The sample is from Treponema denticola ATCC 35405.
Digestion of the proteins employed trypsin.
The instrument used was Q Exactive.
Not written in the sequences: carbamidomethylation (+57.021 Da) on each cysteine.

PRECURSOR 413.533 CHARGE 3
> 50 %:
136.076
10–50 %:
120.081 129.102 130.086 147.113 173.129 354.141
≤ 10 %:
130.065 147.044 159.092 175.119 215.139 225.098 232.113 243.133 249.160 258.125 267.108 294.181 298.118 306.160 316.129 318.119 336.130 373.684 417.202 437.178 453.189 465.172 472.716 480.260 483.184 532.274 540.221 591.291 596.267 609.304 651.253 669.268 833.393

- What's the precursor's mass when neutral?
  1237.577 Da, which is the difference m/z − 1.00728 multiplied by 3.

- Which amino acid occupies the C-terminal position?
  Lysine, i.e. K.

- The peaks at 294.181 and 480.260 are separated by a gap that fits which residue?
  With a residue mass of 186.079, tryptophan (W) matches the gap of 186.079.

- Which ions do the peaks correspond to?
  Y immonium (136.076) | F immonium (120.081) | y1-H2O (129.102) | y1-NH3 (130.086) | y1 (147.113) | int ESH (354.141) | a2 (249.160) | int ESH-H2O (336.130) | y2 (294.181) | int SH (225.098) | int LE-CO (215.139) | y3 (480.260) | y4 (609.304) | int ESHE (483.184) | int HE (267.108) | y5^2 (373.684) | int SHEW (540.221) | y6 (833.393) | y6^2 (417.202) | int LE (243.133) | y7-H2O^2 (472.716) | W immonium (159.092) | int HEW (453.189) | y4-H2O (591.291) | int EW (316.129) | int EW-H2O (298.118)

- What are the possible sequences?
  YLESHEWFK
Estimated probability: 99%